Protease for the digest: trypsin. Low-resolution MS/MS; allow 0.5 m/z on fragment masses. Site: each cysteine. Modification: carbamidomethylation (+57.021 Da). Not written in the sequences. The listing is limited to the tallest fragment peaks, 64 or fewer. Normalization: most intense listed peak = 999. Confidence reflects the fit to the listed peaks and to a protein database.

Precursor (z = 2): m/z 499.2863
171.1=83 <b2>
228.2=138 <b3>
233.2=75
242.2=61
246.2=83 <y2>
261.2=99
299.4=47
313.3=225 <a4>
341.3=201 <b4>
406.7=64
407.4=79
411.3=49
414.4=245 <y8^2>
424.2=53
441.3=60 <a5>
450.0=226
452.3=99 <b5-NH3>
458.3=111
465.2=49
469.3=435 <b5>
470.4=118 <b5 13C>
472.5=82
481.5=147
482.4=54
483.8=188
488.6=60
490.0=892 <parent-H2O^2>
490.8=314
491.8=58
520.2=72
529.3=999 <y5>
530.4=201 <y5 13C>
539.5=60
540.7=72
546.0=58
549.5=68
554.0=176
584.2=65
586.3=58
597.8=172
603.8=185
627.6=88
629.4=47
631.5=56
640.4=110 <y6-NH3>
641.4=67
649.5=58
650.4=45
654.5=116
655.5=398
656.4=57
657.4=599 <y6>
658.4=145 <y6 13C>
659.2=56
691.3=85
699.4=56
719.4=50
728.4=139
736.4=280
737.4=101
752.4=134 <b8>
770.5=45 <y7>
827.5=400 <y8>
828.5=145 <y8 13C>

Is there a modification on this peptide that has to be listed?
Negative.

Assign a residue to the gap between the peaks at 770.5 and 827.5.
Peak-to-peak difference 57.0; matches glycine (G), residue mass 57.0.

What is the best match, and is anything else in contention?
1. GLGLQPGEVK	high

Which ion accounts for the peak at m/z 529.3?
The peak at m/z 529.3 belongs to y5, i.e. the last 5 residues (PGEVK), charge 1+.

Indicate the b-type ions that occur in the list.
b2, b3, b4, b5 and b8.

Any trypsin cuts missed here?
It has none.